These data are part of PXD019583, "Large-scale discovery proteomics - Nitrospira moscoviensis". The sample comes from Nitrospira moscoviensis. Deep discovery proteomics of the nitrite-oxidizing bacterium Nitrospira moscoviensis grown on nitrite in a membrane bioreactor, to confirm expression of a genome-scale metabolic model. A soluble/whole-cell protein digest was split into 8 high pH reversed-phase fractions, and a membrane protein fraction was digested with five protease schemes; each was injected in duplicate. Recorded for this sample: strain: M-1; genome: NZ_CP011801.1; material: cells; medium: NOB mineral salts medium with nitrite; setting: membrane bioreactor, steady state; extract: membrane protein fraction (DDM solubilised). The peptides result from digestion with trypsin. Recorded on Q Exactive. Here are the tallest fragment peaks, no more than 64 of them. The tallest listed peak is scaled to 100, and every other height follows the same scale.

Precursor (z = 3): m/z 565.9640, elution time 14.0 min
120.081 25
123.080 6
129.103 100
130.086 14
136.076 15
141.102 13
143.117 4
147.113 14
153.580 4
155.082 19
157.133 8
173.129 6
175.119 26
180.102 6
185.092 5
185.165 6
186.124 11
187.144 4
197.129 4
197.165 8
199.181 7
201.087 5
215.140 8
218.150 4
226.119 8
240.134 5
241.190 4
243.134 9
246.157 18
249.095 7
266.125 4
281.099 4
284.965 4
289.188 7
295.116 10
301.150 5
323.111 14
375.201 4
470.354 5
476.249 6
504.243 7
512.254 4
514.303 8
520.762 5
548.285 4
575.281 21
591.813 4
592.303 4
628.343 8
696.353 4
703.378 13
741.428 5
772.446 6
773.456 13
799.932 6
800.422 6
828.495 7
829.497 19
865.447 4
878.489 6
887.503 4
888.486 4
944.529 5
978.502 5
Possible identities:
1. KITM[+15.9949]VEFQKAEEAR - high
Modified residues: oxidation on M4; Chemical formula: C73H122N20O24S; Calculated monoisotopic mass: 1694.8662 Da; Bond coverage: 8 of 13; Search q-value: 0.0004; Taxon: Nitrospira moscoviensis; Observed mass: 1694.870 Da
Matched peaks: 120.08 Imm-F, 175.12 y1, 246.16 y2, 375.20 y3, 504.24 y4, 575.28 y5, 703.38 y6, 865.45 b7, 978.50 y8